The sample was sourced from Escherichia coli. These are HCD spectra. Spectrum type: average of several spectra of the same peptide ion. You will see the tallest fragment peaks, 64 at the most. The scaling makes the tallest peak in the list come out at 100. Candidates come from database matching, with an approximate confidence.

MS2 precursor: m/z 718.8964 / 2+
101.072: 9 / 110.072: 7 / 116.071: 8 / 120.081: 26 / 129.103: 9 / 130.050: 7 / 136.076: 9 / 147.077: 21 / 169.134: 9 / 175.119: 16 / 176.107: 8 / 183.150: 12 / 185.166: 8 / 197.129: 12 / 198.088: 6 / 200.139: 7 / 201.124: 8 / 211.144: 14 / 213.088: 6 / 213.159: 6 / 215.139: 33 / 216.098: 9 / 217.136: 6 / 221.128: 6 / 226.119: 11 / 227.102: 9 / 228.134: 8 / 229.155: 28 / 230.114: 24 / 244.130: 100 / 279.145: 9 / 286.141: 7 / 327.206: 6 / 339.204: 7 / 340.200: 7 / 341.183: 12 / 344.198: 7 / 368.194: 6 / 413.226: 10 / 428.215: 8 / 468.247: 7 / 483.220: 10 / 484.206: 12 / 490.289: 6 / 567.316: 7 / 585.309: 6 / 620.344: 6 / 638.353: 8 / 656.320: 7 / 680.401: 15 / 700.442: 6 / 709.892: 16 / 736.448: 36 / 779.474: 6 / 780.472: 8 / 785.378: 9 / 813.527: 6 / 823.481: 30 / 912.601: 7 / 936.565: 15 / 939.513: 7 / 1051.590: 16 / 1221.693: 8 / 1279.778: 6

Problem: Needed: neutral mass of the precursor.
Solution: 1435.778 Da, from (m/z − 1.00728) × 2.

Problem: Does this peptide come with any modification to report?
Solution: No, none to report.

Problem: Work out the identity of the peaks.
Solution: 175.119 = y1 | 413.226 = y3 | 736.448 = y6 | 823.481 = y7 | 936.565 = y8 | 1051.590 = y9 | 1221.693 = y11 | 216.098 = b2 | 198.088 = b2-H2O | 368.194 = b4-H2O | 483.220 = b5-H2O | 484.206 = b5-NH3 | 101.072 = a1 | 709.892 = precursor-H2O++ | 286.141 = internal-GLD | 110.072 = H immonium

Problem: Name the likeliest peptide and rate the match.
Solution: QSGLDLSPIITHR (0.99)

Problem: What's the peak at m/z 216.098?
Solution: m/z 216.098: b2, the first 2 residues (QS), charge 1+.